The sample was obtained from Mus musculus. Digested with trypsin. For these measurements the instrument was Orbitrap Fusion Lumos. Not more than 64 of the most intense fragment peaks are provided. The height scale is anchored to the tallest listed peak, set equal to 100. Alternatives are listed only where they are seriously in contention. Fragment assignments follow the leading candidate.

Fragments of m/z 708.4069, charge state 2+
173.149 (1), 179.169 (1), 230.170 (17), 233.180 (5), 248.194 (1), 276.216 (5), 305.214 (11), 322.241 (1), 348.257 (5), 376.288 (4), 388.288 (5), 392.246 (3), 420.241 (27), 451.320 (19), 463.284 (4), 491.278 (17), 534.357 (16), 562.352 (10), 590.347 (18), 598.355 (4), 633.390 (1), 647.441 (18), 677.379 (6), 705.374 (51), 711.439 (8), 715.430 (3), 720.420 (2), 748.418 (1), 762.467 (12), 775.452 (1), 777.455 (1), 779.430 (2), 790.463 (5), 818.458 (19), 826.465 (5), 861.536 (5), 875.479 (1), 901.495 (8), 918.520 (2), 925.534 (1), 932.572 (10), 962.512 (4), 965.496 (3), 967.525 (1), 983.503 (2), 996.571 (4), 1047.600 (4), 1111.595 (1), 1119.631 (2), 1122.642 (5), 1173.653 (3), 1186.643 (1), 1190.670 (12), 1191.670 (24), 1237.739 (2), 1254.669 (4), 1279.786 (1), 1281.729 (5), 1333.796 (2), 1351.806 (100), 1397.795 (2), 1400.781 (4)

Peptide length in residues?
A total of 7 residues.

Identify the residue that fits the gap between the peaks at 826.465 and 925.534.
The gap comes to 99.069. The residue that fits is valine (V), residue mass 99.068.

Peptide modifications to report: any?
Yes, record a TMTpro tag on the N-terminus, oxidation on M6 and a TMTpro tag on K7.

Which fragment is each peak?
451.320 (y1 +K[+304.2071]); 598.355 (y2 +M[+15.9949]); 711.439 (y3 +L); 826.465 (y4 +D); 925.534 (y5 +V); 996.571 (y6 +A); 420.241 (b1 +[+304.2071]-D); 491.278 (b2 +A); 590.347 (b3 +V); 705.374 (b4 +D); 818.458 (b5 +L); 965.496 (b6 +M[+15.9949]); 534.357 (y2-CH4SO); 647.441 (y3-CH4SO); 762.467 (y4-CH4SO); 861.536 (y5-CH4SO); 932.572 (y6-CH4SO); 901.495 (b6-CH4SO); 392.246 (a1); 463.284 (a2); 562.352 (a3); 677.379 (a4); 790.463 (a5); 305.214 (tag ion)

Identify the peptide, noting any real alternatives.
[+304.2071]-DAVDLM[+15.9949]K[+304.2071]
Confidence: 99%

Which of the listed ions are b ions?
b1, b2, b3, b4, b5 and b6.

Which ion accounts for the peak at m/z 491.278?
m/z 491.278: b2, the first 2 residues (DA), charge 1+.

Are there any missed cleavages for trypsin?
Zero missed sites.

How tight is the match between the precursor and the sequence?
Expected m/z 708.4066; deviation +0.4 ppm.